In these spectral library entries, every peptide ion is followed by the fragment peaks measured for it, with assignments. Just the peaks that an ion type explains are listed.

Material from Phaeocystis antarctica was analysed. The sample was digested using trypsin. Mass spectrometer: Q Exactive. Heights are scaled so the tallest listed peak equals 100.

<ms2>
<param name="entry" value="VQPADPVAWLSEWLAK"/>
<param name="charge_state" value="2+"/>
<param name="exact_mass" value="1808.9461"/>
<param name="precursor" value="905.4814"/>
<ms2>
  <Peak mz="129.1013" intensity="9" label="y1-H2O"/>
  <Peak mz="147.1116" intensity="12" label="y1"/>
  <Peak mz="159.0908" intensity="12" label="imm W"/>
  <Peak mz="201.1220" intensity="64" label="y2-NH3"/>
  <Peak mz="211.1068" intensity="11" label="b2-NH3"/>
  <Peak mz="218.1484" intensity="7" label="y2"/>
  <Peak mz="228.1331" intensity="52" label="b2"/>
  <Peak mz="268.1626" intensity="10" label="internal-PVA"/>
  <Peak mz="284.1227" intensity="100" label="internal-PAD"/>
  <Peak mz="312.1536" intensity="36" label="internal-DPV"/>
  <Peak mz="330.1642" intensity="12" label="internal-LSE"/>
  <Peak mz="381.1770" intensity="10" label="internal-PADP"/>
  <Peak mz="517.3079" intensity="8" label="y4"/>
  <Peak mz="733.3877" intensity="13" label="y6"/>
  <Peak mz="846.4695" intensity="10" label="y7"/>
  <Peak mz="1032.5444" intensity="23" label="y8"/>
  <Peak mz="1103.5842" intensity="35" label="y9"/>
  <Peak mz="1299.7043" intensity="48" label="y11"/>
  <Peak mz="1414.7422" intensity="12" label="y12"/>
  <Peak mz="1582.8105" intensity="32" label="y14"/>
</ms2>
</ms2>
Match confidence: 99%